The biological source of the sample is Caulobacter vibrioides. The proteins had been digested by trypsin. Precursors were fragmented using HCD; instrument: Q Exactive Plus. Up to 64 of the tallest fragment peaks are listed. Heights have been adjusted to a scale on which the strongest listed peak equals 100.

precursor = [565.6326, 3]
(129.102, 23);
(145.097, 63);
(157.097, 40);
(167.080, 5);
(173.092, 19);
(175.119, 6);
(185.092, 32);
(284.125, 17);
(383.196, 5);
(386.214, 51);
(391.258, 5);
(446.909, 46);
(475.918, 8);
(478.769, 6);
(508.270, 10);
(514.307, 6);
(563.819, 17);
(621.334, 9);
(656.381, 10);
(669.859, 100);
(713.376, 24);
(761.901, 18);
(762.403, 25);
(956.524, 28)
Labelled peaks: 175.119 y1 +R, 386.214 y4 +PGG, 514.307 y5 +K, 656.381 y7 +AA, 956.524 y10 +GKD, 478.769 y10++, 563.819 y12++ +AV, 621.334 y13++ +D, 669.859 y14++ +P, 713.376 y15++ +S, 475.918 y15+++, 761.901 y16++ +P, 508.270 y16+++, 173.092 b2 +TA, 145.097 a2, 129.102 int. VG-CO, 157.097 int. VG, 167.080 int. PS-H2O, 185.092 int. PS, 284.125 int. PDA, 762.403 y16++ isotope
Leading candidate: TAPSPDAVGKDAAKPGGR (confident)
Molecular formula: C71H119N23O25
Calculated monoisotopic mass: 1693.8747 Da
Explained intensity: 90%
Backbone bonds with an ion: 10 of 17
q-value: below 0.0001
From protein: Uncharacterized protein (CCNA_03970, A0A0H3IWJ9)
Protein positions: 46-63
Species: Caulobacter vibrioides
Observed mass: 1693.876 Da